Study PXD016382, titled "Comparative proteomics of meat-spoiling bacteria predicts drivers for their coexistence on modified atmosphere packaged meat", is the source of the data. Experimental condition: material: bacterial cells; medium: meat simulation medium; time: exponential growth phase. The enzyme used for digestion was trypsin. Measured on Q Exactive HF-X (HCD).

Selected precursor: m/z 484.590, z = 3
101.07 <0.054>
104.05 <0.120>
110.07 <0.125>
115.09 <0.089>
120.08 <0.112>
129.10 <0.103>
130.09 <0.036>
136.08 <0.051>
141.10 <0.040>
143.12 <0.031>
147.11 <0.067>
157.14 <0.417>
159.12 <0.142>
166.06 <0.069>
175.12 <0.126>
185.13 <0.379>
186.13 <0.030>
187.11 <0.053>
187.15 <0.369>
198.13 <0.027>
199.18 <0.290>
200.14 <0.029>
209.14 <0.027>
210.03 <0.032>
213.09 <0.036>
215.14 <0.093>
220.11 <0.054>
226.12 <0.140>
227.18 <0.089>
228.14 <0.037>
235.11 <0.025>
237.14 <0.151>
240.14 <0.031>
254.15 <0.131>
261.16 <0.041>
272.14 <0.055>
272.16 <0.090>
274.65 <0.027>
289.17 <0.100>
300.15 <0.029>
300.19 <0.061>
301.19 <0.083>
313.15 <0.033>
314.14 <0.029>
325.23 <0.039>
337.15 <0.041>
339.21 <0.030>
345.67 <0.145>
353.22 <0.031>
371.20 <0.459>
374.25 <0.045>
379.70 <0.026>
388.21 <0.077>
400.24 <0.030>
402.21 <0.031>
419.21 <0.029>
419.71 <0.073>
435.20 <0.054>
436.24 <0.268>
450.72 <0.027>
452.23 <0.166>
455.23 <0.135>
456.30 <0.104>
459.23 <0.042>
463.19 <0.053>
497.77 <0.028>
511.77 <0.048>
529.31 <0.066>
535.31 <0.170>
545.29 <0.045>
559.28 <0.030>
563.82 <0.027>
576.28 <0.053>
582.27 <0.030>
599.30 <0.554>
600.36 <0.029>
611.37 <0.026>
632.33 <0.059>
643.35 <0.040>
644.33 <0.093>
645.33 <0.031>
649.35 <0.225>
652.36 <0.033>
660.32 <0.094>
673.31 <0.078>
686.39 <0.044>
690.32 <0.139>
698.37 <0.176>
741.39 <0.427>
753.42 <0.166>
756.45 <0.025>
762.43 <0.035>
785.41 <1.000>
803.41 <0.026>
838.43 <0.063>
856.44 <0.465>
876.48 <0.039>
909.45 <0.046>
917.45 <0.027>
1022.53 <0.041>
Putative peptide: MGHHLNINVFNR (confidence 99%)
Elemental formula: C63H98N22O16S
Theoretical neutral mass: 1450.7252 Da
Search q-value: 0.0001
Neutral mass: 1450.748 Da
Stretches of unproven order: M1-H3
Explained peaks: 175.12: y1; 289.17: y2; 436.24: y3; 535.31: y4; 649.35: y5; 762.43: y6; 876.48: y7; 563.82: y9++; 463.19: b4; 576.28: b5; 690.32: b6; 345.67: b6++; 803.41: b7; 402.21: b7++; 917.45: b8; 459.23: b8++; 272.14: y2-NH3; 419.21: y3-NH3; 632.33: y5-NH3; 337.15: b6-NH3++; 785.41: b7-H2O; 450.72: b8-NH3++; 435.20: a4; 104.05: M immonium; 110.07: H immonium; 120.08: F immonium
Further peaks fit a co-eluting peptide: VHPGHFYALPQSPQLNK (4+, m/z 484.01): 147.11: y1; 237.14: b2; 261.16: y2; 374.25: y3; 686.39: y6; 909.45: b8; 1022.53: b9